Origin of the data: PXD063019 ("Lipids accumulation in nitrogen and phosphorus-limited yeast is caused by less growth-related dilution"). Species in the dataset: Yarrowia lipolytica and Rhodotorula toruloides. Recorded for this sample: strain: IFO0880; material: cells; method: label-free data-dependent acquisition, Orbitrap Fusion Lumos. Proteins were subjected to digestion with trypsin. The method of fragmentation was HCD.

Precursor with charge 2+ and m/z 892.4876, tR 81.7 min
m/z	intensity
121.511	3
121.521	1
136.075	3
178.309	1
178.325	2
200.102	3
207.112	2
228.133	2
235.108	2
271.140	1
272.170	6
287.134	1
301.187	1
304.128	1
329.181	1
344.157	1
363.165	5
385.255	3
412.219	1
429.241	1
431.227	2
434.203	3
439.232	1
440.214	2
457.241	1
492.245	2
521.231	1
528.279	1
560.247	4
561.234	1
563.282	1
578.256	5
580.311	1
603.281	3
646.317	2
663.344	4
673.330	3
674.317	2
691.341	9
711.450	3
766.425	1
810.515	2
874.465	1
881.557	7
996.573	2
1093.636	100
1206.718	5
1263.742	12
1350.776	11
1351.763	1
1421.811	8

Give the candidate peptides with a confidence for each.
YAQASGIPDAVNVLLPR, probability 0.99

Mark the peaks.
136.075: immonium Y
200.102: int. AQ
207.112: a2
235.108: b2
271.140: int. AQA
272.170: y2
287.134: int. QAS
329.181: int. ASGI
344.157: int. QASG
363.165: b3
385.255: y3
434.203: b4
521.231: b5
560.247: b6-18
561.234: b6-17
578.256: b6
663.344: a7
673.330: b7-18
674.317: b7-17
691.341: b7
711.450: y6
810.515: y7
881.557: y8
1093.636: y10
1206.718: y11
1263.742: y12
1350.776: y13
1421.811: y14

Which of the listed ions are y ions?
y2, y3, y6, y7, y8, y10, y11, y12, y13 and y14.

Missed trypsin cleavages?
None.

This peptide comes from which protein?
RHTO0S23e01134g1_1 (RHTO0S_23e01134g, A0A061BQ12, Rhodotorula toruloides), residues 218 to 234 (other genes whose proteins hold it: 1).

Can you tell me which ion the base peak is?
The m/z 1093.636 peak is y10, meaning the last 10 residues (PDAVNVLLPR), charge 1+.